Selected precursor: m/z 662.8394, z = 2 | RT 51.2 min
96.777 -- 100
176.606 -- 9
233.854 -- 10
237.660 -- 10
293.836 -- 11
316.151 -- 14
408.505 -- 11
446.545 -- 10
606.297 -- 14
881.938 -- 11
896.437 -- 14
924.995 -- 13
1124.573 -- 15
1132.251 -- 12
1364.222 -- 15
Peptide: ISDLVDESYKR
Match probability: 90%
Mods: none
Calculated monoisotopic mass: 1323.6670 Da
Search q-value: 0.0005
Species: Bacillus subtilis
Fragment assignments: 896.44 y7; 1124.57 y9; 606.30 y10++; 316.15 b3

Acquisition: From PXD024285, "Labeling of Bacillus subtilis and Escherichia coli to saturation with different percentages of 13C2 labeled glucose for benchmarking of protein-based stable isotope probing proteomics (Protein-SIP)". Organisms in this study: Escherichia coli and Bacillus subtilis subsp. subtilis 6051-HGW. Recorded for this sample: strain: ATCC 6051; material: cells; medium: Bacillus minimal medium with glucose; treatment: glucose-2-13C labeling; dose: 0% 13C2 glucose (natural abundance). Protein digestion was performed with trypsin. Tandem mass spectra were obtained on Q Exactive Plus by means of HCD fragmentation.